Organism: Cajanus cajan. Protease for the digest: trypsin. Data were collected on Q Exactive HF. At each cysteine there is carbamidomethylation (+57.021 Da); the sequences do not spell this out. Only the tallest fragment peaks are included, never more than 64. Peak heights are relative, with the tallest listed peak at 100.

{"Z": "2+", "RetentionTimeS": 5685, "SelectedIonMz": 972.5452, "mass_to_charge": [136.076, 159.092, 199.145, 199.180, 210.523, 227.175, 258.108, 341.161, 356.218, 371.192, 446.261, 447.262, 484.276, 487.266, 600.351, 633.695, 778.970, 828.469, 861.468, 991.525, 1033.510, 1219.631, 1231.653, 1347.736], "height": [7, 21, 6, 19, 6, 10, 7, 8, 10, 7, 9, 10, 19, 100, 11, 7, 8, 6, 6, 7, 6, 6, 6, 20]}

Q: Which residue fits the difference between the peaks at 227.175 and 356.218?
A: The step is 129.043; glutamate (E) has residue mass 129.043 and matches it.

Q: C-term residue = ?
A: Lysine (K).

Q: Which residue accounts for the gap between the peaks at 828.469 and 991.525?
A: Delta = 163.056; match: tyrosine (Y) (residue mass 163.063).

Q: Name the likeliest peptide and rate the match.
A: LLEQLKVEYEVLPGWK (99%)

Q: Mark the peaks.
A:
mz,ion
136.076,Imm-Y
159.092,Imm-W
199.180,a2
227.175,b2
258.108,int(EQ)
341.161,int(PGW)
356.218,b3
371.192,int(LEQ)
484.276,b4
487.266,y4
600.351,y5
828.469,y7
991.525,y8
1219.631,y10
1347.736,y11

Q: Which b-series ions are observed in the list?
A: b2, b3 and b4.

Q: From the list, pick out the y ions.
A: y4, y5, y7, y8, y10 and y11.